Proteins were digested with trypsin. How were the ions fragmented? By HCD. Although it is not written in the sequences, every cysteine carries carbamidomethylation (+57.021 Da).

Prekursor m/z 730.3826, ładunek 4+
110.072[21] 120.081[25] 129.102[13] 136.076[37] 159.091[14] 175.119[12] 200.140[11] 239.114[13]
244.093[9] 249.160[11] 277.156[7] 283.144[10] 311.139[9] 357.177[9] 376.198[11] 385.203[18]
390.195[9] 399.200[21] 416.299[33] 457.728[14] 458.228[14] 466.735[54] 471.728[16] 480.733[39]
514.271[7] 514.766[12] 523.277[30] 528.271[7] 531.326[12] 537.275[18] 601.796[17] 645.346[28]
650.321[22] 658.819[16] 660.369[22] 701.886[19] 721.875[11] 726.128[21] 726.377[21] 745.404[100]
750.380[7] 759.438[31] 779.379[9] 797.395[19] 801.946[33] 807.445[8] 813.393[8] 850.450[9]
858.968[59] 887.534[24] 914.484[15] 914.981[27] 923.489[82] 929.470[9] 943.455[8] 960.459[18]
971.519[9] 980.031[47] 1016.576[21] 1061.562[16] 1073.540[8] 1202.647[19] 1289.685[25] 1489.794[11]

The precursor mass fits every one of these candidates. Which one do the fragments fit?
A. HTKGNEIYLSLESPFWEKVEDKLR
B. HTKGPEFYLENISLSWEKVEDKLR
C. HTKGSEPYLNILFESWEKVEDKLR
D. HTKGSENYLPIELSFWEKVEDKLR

B - HTKGPEFYLENISLSWEKVEDKLR. For the b and y ions, the match counts are 10 for A, 28 for B, 11 for C and 9 for D.

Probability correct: 0.99
Fragment ions:
y1: 175.119
y3: 416.299
y4: 531.326
y5: 660.369
y6: 759.438
y7: 887.534
y8: 1016.576
y9: 1202.647
y10: 1289.685
y10^2: 645.346
y11^2: 701.886
y12: 1489.794
y12^2: 745.404
y13^2: 801.946
y14^2: 858.968
y15^2: 923.489
y16^2: 980.031
y17^2: 1061.562
b2: 239.114
b6: 650.321
b7: 797.395
b7^2: 399.200
b8: 960.459
b8^2: 480.733
b9: 1073.540
b9^2: 537.275
b10^2: 601.796
b11^2: 658.819
y3-NH3^2: 200.140
y14-NH3^2: 850.450
y15-H2O^2: 914.484
y15-NH3^2: 914.981
y16-NH3^2: 971.519
b7-H2O: 779.379
b7-H2O^2: 390.195
b8-H2O^2: 471.728
b9-H2O^2: 528.271
b16-NH3^2: 943.455
parent-NH3^4: 726.128
internal-EN: 244.093
internal-YL-CO: 249.160
internal-YL: 277.156
internal-FY-CO: 283.144
internal-FY: 311.139
internal-LEN: 357.177
immonium H: 110.072
immonium F: 120.081
immonium Y: 136.076
immonium W: 159.091
parent-NH3^4 iso1: 726.377